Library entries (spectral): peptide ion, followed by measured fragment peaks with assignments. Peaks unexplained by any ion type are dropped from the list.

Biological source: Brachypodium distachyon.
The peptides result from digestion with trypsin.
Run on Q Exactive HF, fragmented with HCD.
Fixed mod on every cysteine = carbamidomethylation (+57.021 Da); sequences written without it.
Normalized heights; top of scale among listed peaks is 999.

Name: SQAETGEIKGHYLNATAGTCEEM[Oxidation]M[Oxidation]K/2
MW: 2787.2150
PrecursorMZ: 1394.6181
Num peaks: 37
129.103 339 y1-18
216.099 655 b2
287.136 406 b3
294.148 529 y2
377.186 846 y3-64
416.176 369 b4
441.183 731 y3
506.229 564 y4-64
517.225 285 b5
570.226 445 y4
685.274 480 b7-18
703.289 911 b7
798.365 371 b8-18
816.372 723 b8
859.295 340 y6
944.457 273 b9
953.366 797 y8-64
1001.483 559 b10
1017.364 679 y8
1024.401 533 y9-64
1088.399 474 y9
1125.451 560 y10-64
1138.551 999 b11
1189.451 377 y10
1260.490 408 y11
1301.612 762 b12
1385.619 525 precursor-18^2+
1414.689 763 b13
1423.618 432 y13-64
1487.602 313 y13
1528.731 634 b14
1586.686 414 y14-64
1599.775 566 b15
1700.823 523 b16
1771.863 754 b17
1780.759 726 y16-64
2348.030 274 b22
Match probability: 99%

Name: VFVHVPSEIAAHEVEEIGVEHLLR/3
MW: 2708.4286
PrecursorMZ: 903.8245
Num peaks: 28
110.072 916 imm(H)
120.081 370 imm(F)
171.113 103 IG internal
175.119 398 y1
209.140 396 VH-28 internal
219.150 234 a2
237.134 617 VH internal
247.145 538 b2
314.136 136 PSE internal
336.202 299 VHV internal
455.278 308 a4
483.272 999 b4
538.347 178 y4
554.346 349 a5
582.340 872 b5
644.347 96 b12^2+
667.384 118 y5
708.856 94 b13^2+
823.481 444 y7
895.453 175 b8
936.554 230 y8
1056.031 173 y19-17^2+
1064.552 930 y19^2+
1114.091 103 y20^2+
1150.610 144 b11
1293.715 321 y11
1422.732 279 y12
1559.801 164 y13
Match probability: 99%

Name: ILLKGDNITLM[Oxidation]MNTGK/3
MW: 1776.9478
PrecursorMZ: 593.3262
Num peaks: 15
129.102 999 y1-18
130.086 225 y1-17
147.113 365 y1
199.181 455 a2
227.176 281 b2
419.224 243 y4
550.263 280 y5
633.302 199 y6-64
697.295 301 y6
746.386 162 y7-64
754.455 483 b7
810.387 251 y7
847.441 200 y8-64
867.541 168 b8
911.427 298 y8
Match probability: 90%
Not ruled out: ILLKGDNITLMM[Oxidation]NTGK (10%)

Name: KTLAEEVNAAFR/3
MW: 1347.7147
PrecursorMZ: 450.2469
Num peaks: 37
120.081 193 imm(F)
158.092 181 y1-17
175.119 415 y1
185.128 70 LA internal
186.088 88 NA internal
201.087 80 AE internal
212.140 54 b2-18
213.123 79 b2-17
214.119 108 VN internal
230.150 43 b2
241.082 66 EE-18 internal
257.124 58 NAA internal
259.092 48 EE internal
305.161 175 y2-17
314.171 44 LAE internal
322.187 401 y2
330.131 59 AEE internal
343.234 70 b3
356.193 49 VNAA internal
376.197 64 y3-17
393.224 561 y3
396.258 44 b4-18
414.270 132 b4
415.219 44 TLAE internal
443.215 69 LAEE internal
464.262 557 y4
525.304 61 b5-18
543.316 189 b5
561.277 312 y5-17
578.305 999 y5
644.359 53 a6
654.346 140 b6-18
660.351 98 y6-17
672.357 473 b6
677.373 97 y6
753.410 42 b7-18
771.430 83 b7
Match probability: 99%